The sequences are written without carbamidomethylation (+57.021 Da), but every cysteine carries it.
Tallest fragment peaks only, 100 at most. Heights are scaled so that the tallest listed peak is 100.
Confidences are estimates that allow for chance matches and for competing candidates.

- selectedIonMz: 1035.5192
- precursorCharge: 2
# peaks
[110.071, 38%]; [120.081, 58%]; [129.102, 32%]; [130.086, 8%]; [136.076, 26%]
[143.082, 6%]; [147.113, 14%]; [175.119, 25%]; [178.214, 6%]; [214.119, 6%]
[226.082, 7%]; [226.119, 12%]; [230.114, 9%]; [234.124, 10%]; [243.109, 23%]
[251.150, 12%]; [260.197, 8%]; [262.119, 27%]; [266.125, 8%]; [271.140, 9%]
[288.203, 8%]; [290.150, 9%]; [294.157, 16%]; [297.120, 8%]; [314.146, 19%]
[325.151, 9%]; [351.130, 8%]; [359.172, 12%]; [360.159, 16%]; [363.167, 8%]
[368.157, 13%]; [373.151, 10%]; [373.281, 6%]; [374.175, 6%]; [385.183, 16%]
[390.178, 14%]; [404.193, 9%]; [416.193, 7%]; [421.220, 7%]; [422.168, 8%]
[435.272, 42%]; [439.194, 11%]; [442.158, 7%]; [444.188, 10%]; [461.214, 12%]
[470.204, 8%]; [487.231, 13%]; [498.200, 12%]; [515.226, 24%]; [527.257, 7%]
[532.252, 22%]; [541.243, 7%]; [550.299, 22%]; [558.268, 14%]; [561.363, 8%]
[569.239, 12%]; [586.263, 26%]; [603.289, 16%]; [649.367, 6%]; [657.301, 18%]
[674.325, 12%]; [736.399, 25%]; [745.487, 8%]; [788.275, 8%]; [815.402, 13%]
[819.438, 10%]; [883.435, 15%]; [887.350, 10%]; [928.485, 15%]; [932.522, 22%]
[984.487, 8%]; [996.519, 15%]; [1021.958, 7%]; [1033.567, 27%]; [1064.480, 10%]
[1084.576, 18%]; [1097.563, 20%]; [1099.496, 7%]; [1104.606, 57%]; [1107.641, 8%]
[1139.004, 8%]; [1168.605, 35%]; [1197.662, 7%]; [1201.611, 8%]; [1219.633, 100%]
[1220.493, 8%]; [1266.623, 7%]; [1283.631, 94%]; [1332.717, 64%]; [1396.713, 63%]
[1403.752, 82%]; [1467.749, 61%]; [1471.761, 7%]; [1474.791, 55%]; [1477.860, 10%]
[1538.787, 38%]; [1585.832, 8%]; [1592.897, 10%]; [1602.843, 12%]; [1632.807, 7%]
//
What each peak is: y_1 +R at 175.119, y_2 +I at 288.203, y_3 +F at 435.272, y_4 +D at 550.299, y_5 +V at 649.367, y_6 +S at 736.399, y_7 +M(+15.99) at 883.435, y_8 +L at 996.519, y_9 +T at 1097.563, y_10 +A at 1168.605, y_11 +D at 1283.631, y_12 +I at 1396.713, y_13 +A at 1467.749, y_14 +A at 1538.787, b_2 +AA at 143.082, b_3 +F at 290.150, b_4 +N at 404.193, b_5 +Q at 532.252, b_6 +A at 603.289, b_7 +A at 674.325, y_7-64 at 819.438, y_8-64 at 932.522, y_9-64 at 1033.567, y_10-64 at 1104.606, y_11-64 at 1219.633, y_12-64 at 1332.717, y_13-64 at 1403.752, y_14-64 at 1474.791, y_15-64 at 1602.843, b_5-17 at 515.226, b_6-17 at 586.263, b_7-17 at 657.301, int(QAA) at 271.140, int(NQA) at 314.146, int(NQAA) at 385.183, int(FNQ) at 390.178, int(AFNQ) at 461.214, Imm-F at 120.081
Suggested sequence: AAFNQAAIDATLM(+15.99)SVDFIR
How sure: 99%
Molecular formula: C91H144N24O29S
Monoisotopic mass: 2069.0252 Da
Bond coverage: 17 of 18
Measured neutral mass: 2069.024 Da

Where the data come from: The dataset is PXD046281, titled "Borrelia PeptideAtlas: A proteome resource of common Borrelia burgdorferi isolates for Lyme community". The sample derives from Borreliella burgdorferi.